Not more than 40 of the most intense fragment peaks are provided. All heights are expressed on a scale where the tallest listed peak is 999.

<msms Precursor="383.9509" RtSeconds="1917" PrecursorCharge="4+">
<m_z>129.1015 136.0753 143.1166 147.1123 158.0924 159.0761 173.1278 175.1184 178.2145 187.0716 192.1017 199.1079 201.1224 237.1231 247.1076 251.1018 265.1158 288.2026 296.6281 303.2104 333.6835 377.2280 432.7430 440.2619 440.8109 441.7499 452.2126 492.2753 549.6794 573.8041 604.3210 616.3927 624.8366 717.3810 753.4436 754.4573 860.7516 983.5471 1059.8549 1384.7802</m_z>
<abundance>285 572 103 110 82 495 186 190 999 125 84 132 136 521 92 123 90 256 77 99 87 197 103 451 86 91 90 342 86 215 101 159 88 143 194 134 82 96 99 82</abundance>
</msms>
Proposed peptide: DAVTYTEHAK[+114.0429]RK (firm)
Mods: a diglycine remnant of ubiquitin on K10
Monoisotopic mass: 1531.7743 Da
Mass error: +0.1 ppm
Cleavages seen: 8 of 11
Identified fragments: y1+ at 147.1123, y2+ at 303.2104, y4+ at 616.3927, y5+ at 753.4436, y5++ at 377.2280, y6++ at 441.7499, y7+ at 983.5471, y7++ at 492.2753, y8++ at 573.8041, b2+ at 187.0716, y1-H2O+ at 129.1015, y6-H2O++ at 432.7430, a2+ at 159.0761, Y immonium at 136.0753

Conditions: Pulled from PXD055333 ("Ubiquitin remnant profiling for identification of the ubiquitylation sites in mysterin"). The sample was taken from Homo sapiens. Sample conditions: strain: HEK293T; material: cells; genotype: mysterin ATPase mutant (K2426A/K2775A) overexpression; extract: K-ε-GG ubiquitin remnant peptide enrichment. Peptides were generated by digestion with trypsin. Fragmentation by HCD; spectra measured on Orbitrap Fusion Lumos.